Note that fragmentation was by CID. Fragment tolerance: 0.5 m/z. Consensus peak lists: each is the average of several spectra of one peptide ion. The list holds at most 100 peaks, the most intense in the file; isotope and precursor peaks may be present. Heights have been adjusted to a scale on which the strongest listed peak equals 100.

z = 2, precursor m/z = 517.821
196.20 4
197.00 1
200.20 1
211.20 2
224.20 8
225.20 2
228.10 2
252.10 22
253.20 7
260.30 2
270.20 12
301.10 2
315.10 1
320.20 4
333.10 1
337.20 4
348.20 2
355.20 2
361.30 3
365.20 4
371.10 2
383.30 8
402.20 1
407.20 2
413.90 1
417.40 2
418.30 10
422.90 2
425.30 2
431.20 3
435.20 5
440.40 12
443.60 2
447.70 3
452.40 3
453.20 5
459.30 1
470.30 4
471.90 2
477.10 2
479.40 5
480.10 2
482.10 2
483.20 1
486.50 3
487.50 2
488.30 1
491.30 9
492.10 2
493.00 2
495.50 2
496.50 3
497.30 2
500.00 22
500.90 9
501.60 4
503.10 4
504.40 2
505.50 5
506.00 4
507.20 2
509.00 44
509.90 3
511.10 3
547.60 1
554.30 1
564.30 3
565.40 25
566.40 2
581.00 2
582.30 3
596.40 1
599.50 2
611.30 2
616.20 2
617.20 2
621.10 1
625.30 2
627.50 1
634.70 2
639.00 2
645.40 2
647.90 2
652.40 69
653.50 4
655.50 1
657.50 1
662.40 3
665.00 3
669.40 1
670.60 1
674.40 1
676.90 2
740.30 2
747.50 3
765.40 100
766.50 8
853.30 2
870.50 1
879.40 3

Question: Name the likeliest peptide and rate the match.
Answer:
  RLISFGTIK	0.99

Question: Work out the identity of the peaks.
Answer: 252.10 (b(2)-H2O) | 260.30 (y(2)) | 270.20 (b(2)) | 361.30 (y(3)) | 365.20 (b(3)-H2O) | 383.30 (b(3)) | 418.30 (y(4)) | 452.40 (b(4)-H2O) | 470.30 (b(4)) | 509.00 (prec-H2O++) | 565.40 (y(5)) | 566.40 (y(5) isotope) | 652.40 (y(6)) | 653.50 (y(6) isotope) | 765.40 (y(7)) | 766.50 (y(7) isotope)

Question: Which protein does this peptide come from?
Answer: Nitrogen permease regulator 2 homolog (SPAC23H3.03c, O42857), residues 334 to 342.

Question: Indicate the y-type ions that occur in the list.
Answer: y2, y3, y4, y5, y6 and y7.

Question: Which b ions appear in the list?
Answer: b2, b3 and b4.

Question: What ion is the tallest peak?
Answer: Assignment for m/z 765.40: y(7), i.e. the last 7 residues (ISFGTIK), charge 1+.